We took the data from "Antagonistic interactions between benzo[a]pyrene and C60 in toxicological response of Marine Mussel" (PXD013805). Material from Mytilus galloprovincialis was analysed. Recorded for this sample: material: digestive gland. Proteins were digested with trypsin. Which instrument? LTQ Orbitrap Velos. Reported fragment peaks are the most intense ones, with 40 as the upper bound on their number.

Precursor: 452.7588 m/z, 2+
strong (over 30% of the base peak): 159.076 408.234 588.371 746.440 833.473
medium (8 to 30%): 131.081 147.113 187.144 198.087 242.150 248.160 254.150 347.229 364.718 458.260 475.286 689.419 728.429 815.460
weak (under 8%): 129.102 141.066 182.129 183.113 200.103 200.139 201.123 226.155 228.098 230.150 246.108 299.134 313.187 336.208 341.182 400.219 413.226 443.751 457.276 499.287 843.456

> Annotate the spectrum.
147.113,y1 +K
248.160,y2 +T
347.229,y3 +V
475.286,y4 +Q
588.371,y5 +I
689.419,y6 +T
746.440,y7 +G
833.473,y8 +S
159.076,b2 +AS
129.102,y1-H2O
230.150,y2-H2O
457.276,y4-H2O
458.260,y4-NH3
336.208,y6-H2O^2+
728.429,y7-H2O
364.718,y7-H2O^2+
815.460,y8-H2O
408.234,y8-H2O^2+
141.066,b2-H2O
198.087,b3-H2O
299.134,b4-H2O
131.081,a2
443.751,precursor-H2O^2+
183.113,internal-VT-H2O
201.123,internal-VT
228.098,internal-SGT-H2O
242.150,internal-IQ
246.108,internal-SGT
400.219,internal-GTIQ

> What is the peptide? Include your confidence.
  ASGTIQVTK [0.99]